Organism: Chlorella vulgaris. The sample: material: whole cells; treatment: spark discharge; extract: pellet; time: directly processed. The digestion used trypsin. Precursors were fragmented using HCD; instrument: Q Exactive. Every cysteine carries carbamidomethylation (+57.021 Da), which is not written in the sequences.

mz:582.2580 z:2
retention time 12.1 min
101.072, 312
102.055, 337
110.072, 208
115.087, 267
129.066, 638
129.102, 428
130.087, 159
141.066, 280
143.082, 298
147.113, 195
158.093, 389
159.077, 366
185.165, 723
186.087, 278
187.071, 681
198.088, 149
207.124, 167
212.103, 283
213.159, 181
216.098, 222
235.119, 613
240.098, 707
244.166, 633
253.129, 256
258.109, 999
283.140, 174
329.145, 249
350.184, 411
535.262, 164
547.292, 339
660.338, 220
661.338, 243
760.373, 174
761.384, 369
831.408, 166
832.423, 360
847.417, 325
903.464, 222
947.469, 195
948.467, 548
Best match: EQENQANPHP
Match confidence: fairly high, 90%
Mods: none | Chemical formula: C47H70N16O19 | Calculated monoisotopic mass: 1162.5003 Da | Error: +1.0 ppm | Share of listed intensity explained: 30% | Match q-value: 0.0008 | Precursor neutral mass: 1162.501 Da | Order taken from the database: E1-Q2, E3-Q5, A6-N7, H9-P10
Ion assignments: 101.072 -> Imm-Q | 102.055 -> a1 | 110.072 -> Imm-H | 235.119 -> y2-H2O | 240.098 -> b2-H2O | 253.129 -> y2 | 258.109 -> b2 | 283.140 -> int(ANP) | 350.184 -> y3 | 535.262 -> y5